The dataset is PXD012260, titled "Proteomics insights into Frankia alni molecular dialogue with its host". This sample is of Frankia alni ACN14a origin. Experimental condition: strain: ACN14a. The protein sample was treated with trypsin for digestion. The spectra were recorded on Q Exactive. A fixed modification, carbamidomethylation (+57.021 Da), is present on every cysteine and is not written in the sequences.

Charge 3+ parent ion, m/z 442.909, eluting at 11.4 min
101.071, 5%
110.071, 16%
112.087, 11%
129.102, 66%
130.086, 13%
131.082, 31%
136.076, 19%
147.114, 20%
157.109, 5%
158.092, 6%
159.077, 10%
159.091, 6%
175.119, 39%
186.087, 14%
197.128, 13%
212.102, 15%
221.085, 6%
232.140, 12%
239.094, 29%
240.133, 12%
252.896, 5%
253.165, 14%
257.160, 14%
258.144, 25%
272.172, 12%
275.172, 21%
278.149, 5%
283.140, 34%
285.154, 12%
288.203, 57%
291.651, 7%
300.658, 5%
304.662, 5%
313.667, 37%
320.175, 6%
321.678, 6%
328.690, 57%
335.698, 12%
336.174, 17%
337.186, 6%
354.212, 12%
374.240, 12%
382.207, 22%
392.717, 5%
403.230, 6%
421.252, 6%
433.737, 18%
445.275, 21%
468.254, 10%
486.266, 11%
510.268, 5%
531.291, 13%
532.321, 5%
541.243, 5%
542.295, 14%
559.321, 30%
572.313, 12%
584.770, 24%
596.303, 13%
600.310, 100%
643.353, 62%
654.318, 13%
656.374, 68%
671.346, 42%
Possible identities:
1) LRESNAPNAVQK, almost certain
Modifications: none | Chemical formula: C55H95N19O19 | Matched intensity: 64% | Cleavages seen: 8 of 11 | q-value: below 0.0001 | Protein: DUF4245 domain-containing protein (FRAAL6146, Q0RCQ5) | Protein's organism: Frankia alni | Observed mass: 1325.705 Da
Identified fragments:
101.071, 5% [imm. Q]
110.071, 16% [none]
112.087, 11% [imm. R-NH3]
129.102, 66% [y1-H2O]
130.086, 13% [y1-NH3]
131.082, 31% [none]
136.076, 19% [none]
147.114, 20% [y1]
157.109, 5% [none]
158.092, 6% [int(NA-CO)]
159.077, 10% [none]
159.091, 6% [none]
175.119, 39% [none]
186.087, 14% [int(NA)]
197.128, 13% [none]
212.102, 15% [int(PN)]
221.085, 6% [none]
232.140, 12% [none]
239.094, 29% [none]
240.133, 12% [none]
252.896, 5% [none]
253.165, 14% [b2-NH3]
257.160, 14% [y2-H2O]
258.144, 25% [y2-NH3]
272.172, 12% [none]
275.172, 21% [y2]
278.149, 5% [none]
283.140, 34% [int(NAP)]
285.154, 12% [int(NAV)]
288.203, 57% [none]
291.651, 7% [b5-H2O++]
300.658, 5% [b5++]
304.662, 5% [none]
313.667, 37% [none]
320.175, 6% [y6-NH3++]
321.678, 6% [none]
328.690, 57% [y6++]
335.698, 12% [none]
336.174, 17% [b6++]
337.186, 6% [none]
354.212, 12% [none]
374.240, 12% [y3]
382.207, 22% [b3-NH3]
392.717, 5% [none]
403.230, 6% [none]
421.252, 6% [none]
433.737, 18% [none]
445.275, 21% [y4]
468.254, 10% [b4-H2O]
486.266, 11% [b4]
510.268, 5% [int(PNAVQ)]
531.291, 13% [none]
532.321, 5% [none]
541.243, 5% [none]
542.295, 14% [y5-NH3]
559.321, 30% [y5]
572.313, 12% [a5]
584.770, 24% [none]
596.303, 13% [none]
600.310, 100% [b5]
643.353, 62% [a6]
654.318, 13% [b6-NH3]
656.374, 68% [y6]
671.346, 42% [b6]